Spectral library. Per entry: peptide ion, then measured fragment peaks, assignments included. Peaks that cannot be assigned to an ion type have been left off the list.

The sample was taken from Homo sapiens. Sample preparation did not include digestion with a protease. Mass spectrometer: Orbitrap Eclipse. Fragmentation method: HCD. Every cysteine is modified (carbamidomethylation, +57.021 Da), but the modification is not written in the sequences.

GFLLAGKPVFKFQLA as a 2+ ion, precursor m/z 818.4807
120.079 [33] [imm F]
169.132 [11] [int PV-CO]
177.101 [44] [a2]
186.122 [21] [int GK]
197.127 [24] [int PV]
205.096 [56] [b2]
242.148 [8] [int QL]
257.160 [9] [int AGK]
276.133 [20] [int FQ]
313.187 [8] [y3-H2O]
318.180 [100] [b3]
344.196 [26] [int PVF]
389.218 [24] [int FQL]
431.267 [17] [b4]
472.291 [21] [int KPVF]
474.305 [15] [a5]
502.304 [18] [b5]
517.310 [6] [int KFQL]
559.330 [9] [b6]
606.362 [11] [y5]
619.359 [14] [int PVFKF]
717.421 [10] [b13 2+]
747.420 [17] [int PVFKFQ]
753.434 [11] [y6]
932.529 [14] [y8-NH3]
949.548 [41] [y8]
1030.601 [9] [b10]
1134.667 [26] [y10]
1158.689 [9] [b11]
1205.697 [28] [y11]
1287.760 [6] [b12-H2O]
1305.781 [10] [b12]
1318.780 [8] [y12]
ID confidence: 99%